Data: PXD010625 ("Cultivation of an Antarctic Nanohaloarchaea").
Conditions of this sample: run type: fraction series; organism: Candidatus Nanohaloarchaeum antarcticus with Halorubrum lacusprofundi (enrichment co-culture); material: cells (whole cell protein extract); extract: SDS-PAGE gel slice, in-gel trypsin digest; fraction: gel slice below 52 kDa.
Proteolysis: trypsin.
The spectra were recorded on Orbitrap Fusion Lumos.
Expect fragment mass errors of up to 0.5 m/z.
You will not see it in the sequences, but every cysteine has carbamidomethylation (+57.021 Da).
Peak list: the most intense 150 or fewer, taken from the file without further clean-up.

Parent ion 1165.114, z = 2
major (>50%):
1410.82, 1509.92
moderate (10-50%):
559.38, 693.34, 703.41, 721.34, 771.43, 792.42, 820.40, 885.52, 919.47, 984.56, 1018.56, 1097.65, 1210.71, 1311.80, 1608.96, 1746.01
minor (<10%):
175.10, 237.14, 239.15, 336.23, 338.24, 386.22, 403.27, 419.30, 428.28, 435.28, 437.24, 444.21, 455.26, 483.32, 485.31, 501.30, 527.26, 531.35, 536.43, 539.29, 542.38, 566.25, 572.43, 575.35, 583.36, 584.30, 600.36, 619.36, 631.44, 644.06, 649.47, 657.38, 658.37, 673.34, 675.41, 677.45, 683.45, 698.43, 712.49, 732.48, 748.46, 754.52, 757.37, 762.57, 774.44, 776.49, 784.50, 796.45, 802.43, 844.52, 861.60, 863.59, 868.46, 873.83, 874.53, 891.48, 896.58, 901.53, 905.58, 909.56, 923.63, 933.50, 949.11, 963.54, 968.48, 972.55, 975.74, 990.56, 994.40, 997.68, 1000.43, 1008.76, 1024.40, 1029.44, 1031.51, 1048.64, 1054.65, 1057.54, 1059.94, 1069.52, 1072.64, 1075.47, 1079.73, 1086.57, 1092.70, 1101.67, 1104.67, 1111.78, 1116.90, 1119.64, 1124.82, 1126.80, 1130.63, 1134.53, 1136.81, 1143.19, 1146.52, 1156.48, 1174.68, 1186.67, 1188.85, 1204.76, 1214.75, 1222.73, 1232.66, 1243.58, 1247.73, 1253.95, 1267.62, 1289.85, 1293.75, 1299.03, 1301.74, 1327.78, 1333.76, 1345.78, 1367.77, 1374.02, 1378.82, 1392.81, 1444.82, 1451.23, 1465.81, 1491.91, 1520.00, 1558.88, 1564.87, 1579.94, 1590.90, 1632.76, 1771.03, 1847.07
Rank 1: GYDFTHVVVTLLVNPDGVVER
Match confidence: confident
PTMs: none | Elemental formula: C106H165N27O32 | Theoretical neutral mass: 2328.2114 Da | Intensity explained: 77% | Backbone bonds with an ion: 15 of 20 | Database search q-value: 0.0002
Fragment annotation:
y1+: 175.10
y5+: 559.38
y7+: 771.43
y8+: 885.52
y9+: 984.56
y10+: 1097.65
y11+: 1210.71
y12+: 1311.80
y13+: 1410.82
y14+: 1509.92
y15+: 1608.96
y16+: 1746.01
y17+: 1847.07
y18++: 997.68
y20++: 1136.81
b3+: 336.23
b4+: 483.32
b5+: 584.30
b6+: 721.34
b7+: 820.40
b8+: 919.47
b9+: 1018.56
b10+: 1119.64
b11+: 1232.66
b12+: 1345.78
b13+: 1444.82
b14+: 1558.88
b16+: 1771.03
y4-NH3+: 485.31
y6-NH3+: 657.38
y7-NH3+: 754.52
y8-NH3+: 868.46
y12-H2O+: 1293.75
y13-H2O+: 1392.81
y14-H2O+: 1491.91
b5-H2O+: 566.25
b6-H2O+: 703.41
b7-H2O+: 802.43
b8-H2O+: 901.53
b9-H2O+: 1000.43
b10-H2O+: 1101.67
b11-H2O+: 1214.75
b12-H2O+: 1327.78
a6+: 693.34
a7+: 792.42
a8+: 891.48
a9+: 990.56
y6-NH3+ M+1: 658.37